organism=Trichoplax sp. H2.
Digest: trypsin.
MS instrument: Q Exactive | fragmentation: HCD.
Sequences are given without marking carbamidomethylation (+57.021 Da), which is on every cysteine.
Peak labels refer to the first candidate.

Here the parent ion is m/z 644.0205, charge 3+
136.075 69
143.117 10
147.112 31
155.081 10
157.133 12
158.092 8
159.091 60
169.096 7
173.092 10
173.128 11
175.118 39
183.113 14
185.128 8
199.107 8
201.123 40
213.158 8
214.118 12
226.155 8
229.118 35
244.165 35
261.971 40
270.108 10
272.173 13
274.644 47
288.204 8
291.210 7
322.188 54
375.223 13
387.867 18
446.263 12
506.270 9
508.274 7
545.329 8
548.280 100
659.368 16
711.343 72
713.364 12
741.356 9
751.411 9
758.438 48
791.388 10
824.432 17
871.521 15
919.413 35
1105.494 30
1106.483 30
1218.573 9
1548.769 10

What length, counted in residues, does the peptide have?
Peptide length = 18 residues.

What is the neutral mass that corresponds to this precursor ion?
Computed: 1929.040 Da. Method: (m/z − 1.00728) × 3.

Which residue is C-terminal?
Lysine, K.

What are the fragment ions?
147.112 y1 +K; 375.223 y3 +VE; 446.263 y4 +A; 545.329 y5 +V; 659.368 y6 +N; 758.438 y7 +V; 871.521 y8 +L; 229.118 b2 +LD; 713.364 b7; 508.274 b5-NH3; 201.123 a2

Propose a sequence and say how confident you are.
#1 LDAKPGMFAQLVNVAVEK, 0.99
Probable co-eluting peptide: VEREFEEWIYPEFR (3+), giving 175.118 y1; 322.188 y2; 548.280 y4; 711.343 y5; 824.432 y6; 919.413 b7; 1105.494 b8; 1218.573 b9